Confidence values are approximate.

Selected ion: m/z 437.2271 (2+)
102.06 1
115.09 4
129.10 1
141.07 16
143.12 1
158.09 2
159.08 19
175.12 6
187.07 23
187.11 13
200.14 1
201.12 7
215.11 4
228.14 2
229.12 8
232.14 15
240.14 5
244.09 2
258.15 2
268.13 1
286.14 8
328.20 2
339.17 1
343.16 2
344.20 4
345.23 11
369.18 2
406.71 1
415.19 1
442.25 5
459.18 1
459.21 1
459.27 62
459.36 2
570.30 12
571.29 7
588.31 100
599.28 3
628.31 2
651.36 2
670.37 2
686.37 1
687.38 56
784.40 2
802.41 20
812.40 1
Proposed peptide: ADVENLGR
Match confidence: high
Molecular formula: C35H60N12O14 | Precursor mass error: +5.1 ppm | Backbone bonds with an ion: 7 of 7
Annotated peaks: 175.12 is y1, 232.14 is y2, 345.23 is y3, 459.27 is y4, 588.31 is y5, 687.38 is y6, 344.20 is y6^2, 802.41 is y7, 187.07 is b2, 286.14 is b3, 158.09 is y1-NH3, 328.20 is y3-NH3, 442.25 is y4-NH3, 570.30 is y5-H2O, 784.40 is y7-H2O, 268.13 is b3-H2O, 159.08 is a2, 258.15 is a3, 200.14 is int NL-CO, 201.12 is int VE-CO, 228.14 is int NL, 229.12 is int VE, 244.09 is int EN, 343.16 is int VEN, 102.06 is immonium E

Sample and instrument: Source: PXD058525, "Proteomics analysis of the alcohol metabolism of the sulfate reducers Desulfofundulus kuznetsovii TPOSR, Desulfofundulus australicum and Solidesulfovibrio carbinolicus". The sample: material: cells; genotype: wild type; treatment: electron donor: methanol; dose: 20 mM; medium: sulfate basal medium with cobalt and vitamin B12; time: mid-exponential phase. Enzyme: trypsin. For these measurements the instrument was Orbitrap Exploris 480 and fragmentation was done by HCD.